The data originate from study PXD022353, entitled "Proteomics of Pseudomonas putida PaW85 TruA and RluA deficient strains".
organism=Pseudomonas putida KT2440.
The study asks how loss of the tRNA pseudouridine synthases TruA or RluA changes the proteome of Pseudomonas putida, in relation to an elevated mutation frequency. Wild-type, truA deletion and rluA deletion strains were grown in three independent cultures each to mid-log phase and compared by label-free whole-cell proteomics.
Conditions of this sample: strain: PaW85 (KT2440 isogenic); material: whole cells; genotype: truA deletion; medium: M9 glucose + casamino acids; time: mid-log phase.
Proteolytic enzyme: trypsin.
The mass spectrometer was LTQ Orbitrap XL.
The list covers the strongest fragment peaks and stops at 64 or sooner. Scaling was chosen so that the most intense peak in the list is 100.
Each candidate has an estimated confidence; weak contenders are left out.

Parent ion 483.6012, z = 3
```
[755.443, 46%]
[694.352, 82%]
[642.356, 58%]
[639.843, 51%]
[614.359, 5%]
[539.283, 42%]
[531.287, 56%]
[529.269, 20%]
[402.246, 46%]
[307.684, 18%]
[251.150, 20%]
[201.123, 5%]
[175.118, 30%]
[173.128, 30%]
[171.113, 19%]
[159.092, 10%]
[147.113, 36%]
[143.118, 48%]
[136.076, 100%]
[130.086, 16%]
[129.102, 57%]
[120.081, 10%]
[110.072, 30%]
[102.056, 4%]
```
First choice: AVSRDILYEVQR (99%)
Modifications: none
Monoisotopic mass: 1447.7783 Da
Precursor mass error: +2.4 ppm
Taxon: Pseudomonas putida
Order not fixed by the main ion series: A1-V2, S3-D5, V10-Q11
Explained peaks: 136.076: Y immonium | 694.352: y5 | 642.356: b6 | 531.287: y4 | 639.843: y10^2+ | 143.118: a2 | 755.443: b7 | 402.246: y3 | 175.118: y1 | 529.269: b5 | 171.113: b2 | 614.359: a6 | 102.056: E immonium